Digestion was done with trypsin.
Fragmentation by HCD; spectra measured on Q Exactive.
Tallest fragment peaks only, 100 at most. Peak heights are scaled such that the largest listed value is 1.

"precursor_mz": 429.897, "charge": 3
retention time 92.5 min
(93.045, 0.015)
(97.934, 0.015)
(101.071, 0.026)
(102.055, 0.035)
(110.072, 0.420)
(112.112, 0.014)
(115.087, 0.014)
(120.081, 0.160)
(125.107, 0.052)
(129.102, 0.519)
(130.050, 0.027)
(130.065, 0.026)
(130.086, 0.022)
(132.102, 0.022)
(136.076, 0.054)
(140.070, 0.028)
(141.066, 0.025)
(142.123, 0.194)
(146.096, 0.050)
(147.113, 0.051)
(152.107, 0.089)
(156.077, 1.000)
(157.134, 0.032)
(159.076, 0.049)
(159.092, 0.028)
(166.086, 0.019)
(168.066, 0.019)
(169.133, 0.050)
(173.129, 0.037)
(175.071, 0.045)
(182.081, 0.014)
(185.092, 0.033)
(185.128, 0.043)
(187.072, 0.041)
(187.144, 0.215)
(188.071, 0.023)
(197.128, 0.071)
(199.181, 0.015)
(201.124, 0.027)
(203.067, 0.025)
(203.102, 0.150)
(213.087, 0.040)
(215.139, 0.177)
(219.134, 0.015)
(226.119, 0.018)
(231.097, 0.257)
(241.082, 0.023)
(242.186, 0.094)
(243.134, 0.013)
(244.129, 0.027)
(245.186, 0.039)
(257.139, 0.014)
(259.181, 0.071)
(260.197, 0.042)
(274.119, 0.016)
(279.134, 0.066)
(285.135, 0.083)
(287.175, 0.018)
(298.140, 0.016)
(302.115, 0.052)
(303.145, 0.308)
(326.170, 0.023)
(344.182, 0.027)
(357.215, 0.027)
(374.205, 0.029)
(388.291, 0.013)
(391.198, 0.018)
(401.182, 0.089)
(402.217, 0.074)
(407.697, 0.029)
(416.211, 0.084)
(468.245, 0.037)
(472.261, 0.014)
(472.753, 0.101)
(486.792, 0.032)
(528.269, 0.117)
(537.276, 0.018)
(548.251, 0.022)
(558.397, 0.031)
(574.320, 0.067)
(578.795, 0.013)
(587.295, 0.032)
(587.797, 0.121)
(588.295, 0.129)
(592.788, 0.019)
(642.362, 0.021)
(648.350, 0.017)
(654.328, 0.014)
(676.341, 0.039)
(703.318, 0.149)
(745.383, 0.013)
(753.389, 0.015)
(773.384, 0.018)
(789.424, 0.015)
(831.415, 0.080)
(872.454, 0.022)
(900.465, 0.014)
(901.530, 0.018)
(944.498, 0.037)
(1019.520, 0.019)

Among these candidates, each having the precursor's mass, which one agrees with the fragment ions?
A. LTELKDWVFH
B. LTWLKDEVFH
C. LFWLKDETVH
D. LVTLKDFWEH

Chosen: A (LTELKDWVFH).

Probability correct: 0.99
Fragment matches: y1 at 156.077 | immonium H at 110.072 | y2 at 303.145 | int. TE at 231.097 | a2 at 187.144 | b2 at 215.139 | immonium F at 120.081 | int. TE-CO at 203.102 | y5 at 703.318 | y4 at 588.295 | y9++ at 587.797 | y8-H2O++ at 528.269 | y7++ at 472.753 | int. LK at 242.186 | int. DWV at 401.182 | y6++ at 416.211 | y2-H2O at 285.135 | y6 at 831.415 | y3 at 402.217 | b2-H2O at 197.128 | int. DW at 302.115 | int. TE-H2O at 213.087 | y7 at 944.498 | immonium E at 102.055 | y6-NH3++ at 407.697 | immonium W at 159.092 | int. LKD at 357.215 | b3 at 344.182 | int. KD at 244.129 | b3-H2O at 326.170 | int. DWVF at 548.251 | y8++ at 537.276 | int. DW-CO at 274.119 | y9-H2O++ at 578.795 | int. EL at 243.134